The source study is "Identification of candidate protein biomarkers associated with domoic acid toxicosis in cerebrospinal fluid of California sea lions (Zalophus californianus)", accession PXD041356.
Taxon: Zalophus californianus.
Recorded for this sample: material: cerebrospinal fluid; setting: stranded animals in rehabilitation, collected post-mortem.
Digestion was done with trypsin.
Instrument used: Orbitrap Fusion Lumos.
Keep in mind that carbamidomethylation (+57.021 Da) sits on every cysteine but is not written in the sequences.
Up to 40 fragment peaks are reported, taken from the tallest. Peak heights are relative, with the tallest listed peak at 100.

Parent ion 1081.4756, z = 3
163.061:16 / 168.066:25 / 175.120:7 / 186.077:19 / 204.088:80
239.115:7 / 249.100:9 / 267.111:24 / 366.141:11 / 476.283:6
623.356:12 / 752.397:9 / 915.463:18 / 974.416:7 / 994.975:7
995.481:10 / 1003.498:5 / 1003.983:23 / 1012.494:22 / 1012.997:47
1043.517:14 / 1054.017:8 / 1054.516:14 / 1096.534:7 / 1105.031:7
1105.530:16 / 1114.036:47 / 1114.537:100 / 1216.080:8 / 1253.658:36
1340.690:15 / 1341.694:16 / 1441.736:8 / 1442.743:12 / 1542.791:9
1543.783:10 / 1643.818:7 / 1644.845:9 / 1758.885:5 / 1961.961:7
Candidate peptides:
#1 HEN[Glycan:HexNAc2Hex5]TTTSPIQYEFSLTR isolated at M+2, 90%
Formula: C134H210N26O66; Explained intensity: 79%; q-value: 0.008; Source protein: Thy-1 membrane glycoprotein (THY1, A0A6J2BSW6); Species: Zalophus californianus; Order not shown by the fragments: H1-E2, P8-I9, S14-T16
Identified fragments: 1114.537 is Y1++ iso1; 204.088 is ox HexNAc; 1114.036 is Y1++; 1012.997 is Y0++ iso1; 1253.658 is y10; 168.066 is ox HexNAc-2H2O; 267.111 is b2; 1012.494 is Y0++; 186.077 is ox HexNAc-H2O; 915.463 is y7; 1341.694 is y11 iso1; 1340.690 is y11; 1043.517 is y8; 1442.743 is y12 iso1; 623.356 is y5; 366.141 is ox HexHexNAc; 1543.783 is y13 iso1; 249.100 is b2-H2O; 1542.791 is y13; 752.397 is y6; 1441.736 is y12; 1643.818 is y14; 239.115 is a2; 175.120 is y1; 476.283 is y4